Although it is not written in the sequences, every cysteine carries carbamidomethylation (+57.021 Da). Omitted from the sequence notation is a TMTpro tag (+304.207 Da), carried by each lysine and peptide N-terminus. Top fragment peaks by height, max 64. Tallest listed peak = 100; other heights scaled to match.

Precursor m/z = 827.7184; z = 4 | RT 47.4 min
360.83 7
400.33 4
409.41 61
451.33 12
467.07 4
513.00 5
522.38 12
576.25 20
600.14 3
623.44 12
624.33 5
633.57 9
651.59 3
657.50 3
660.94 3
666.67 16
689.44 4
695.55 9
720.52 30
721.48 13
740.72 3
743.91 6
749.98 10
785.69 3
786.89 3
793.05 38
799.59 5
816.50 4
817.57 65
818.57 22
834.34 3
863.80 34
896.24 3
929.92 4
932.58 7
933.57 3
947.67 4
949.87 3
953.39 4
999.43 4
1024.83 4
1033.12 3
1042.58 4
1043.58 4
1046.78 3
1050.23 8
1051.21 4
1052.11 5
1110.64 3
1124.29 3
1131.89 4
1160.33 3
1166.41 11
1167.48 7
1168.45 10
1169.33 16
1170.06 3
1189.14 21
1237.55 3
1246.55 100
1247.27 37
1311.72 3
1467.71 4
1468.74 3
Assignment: ETGKPKGDATVSYEDPPTAK
Posterior probability: 0.99
Modifications: only the fixed ones; Elemental formula: C122[13C]28H243N27[15N]8O46; Calculated mass: 3306.8454 Da; Precursor error: -0.3 ppm; Share of listed intensity explained: 70%; Bond coverage: 11 of 19; Protein match: RNA-binding protein EWS (EWSR1, Q01844); Organism: Homo sapiens
Peak annotations: 360.83 (y(4)^2+), 409.41 (y(5)^2+), 451.33 (y(1)), 513.00 (b(4)^2+), 522.38 (y(2)), 623.44 (y(3)), 624.33 (y(3) iso1), 633.57 (b(10)^3+), 666.67 (b(11)^3+), 695.55 (b(12)^3+), 720.52 (y(4)), 721.48 (y(4) iso1), 749.98 (b(13)^3+), 793.05 (b(14)^3+), 799.59 (y(5)-H2O), 817.57 (y(5)), 818.57 (y(5) iso1), 863.80 (b(16)^3+ or b(8)^2+), 932.58 (y(6)), 933.57 (y(6) iso1), 1042.58 (b(12)^2+), 1043.58 (y(7)-H2O), 1124.29 (b(13)^2+), 1189.14 (b(14)^2+), 1246.55 (b(15)^2+), 1311.72 (y(9))

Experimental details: This sample is of Homo sapiens origin. Conditions of this sample: strain: HEK293T; material: cell lysate, soluble fraction after heating; treatment: thermal gradient 42-62 °C (PISA); fraction: 3. The protease here was trypsin. MS2 spectra: CID, acquired on Orbitrap Eclipse. Fragment m/z values are accurate only to about 0.5.